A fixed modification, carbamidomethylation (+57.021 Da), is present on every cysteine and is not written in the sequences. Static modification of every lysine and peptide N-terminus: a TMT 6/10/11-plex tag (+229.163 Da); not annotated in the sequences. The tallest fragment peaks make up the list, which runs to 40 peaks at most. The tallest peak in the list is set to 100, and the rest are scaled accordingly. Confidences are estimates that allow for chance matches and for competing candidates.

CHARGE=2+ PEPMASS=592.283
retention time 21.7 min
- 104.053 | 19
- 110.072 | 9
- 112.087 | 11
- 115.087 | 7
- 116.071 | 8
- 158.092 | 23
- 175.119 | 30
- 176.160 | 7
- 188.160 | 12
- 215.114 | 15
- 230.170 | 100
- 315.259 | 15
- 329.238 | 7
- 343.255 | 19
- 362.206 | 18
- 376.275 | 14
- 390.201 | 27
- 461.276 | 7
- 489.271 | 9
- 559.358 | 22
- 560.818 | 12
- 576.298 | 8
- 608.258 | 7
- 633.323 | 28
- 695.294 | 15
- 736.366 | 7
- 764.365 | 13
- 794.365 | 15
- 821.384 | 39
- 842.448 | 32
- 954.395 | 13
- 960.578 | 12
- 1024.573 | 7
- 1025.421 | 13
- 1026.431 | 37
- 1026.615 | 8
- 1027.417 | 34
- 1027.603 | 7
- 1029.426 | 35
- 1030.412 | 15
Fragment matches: 230.170 [tag ion]; 821.384 [b6]; 175.119 [y1]; 633.323 [b4]; 390.201 [b1]; 158.092 [y1-NH3]; 104.053 [Imm-M]; 362.206 [a1]; 794.365 [y8]; 215.114 [y2-NH3]; 695.294 [y7]; 764.365 [b5]; 112.087 [Imm-R-NH3]; 489.271 [b2]; 576.298 [b3]; 736.366 [a5]; 461.276 [a2]; 608.258 [y6]
Proposed peptides:
1. CVSGMGMGR - very high, 99%
Calculated monoisotopic mass: 1182.5511 Da
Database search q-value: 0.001
Organism: Homo sapiens
Precursor neutral mass: 1182.551 Da
Residues whose order the peaks leave open: M7-G8

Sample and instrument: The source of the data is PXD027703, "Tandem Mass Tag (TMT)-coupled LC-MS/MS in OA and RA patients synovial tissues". The sample was taken from Homo sapiens. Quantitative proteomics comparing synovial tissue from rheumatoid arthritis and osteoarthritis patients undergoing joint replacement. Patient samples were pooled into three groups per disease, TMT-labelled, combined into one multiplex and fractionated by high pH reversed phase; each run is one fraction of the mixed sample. Recorded for this sample: run type: fraction series; material: synovial tissue; mixed groups: rheumatoid arthritis pools and osteoarthritis pools; extract: high pH reversed-phase peptide fraction. Cleaved with trypsin. Setup: Q Exactive, HCD.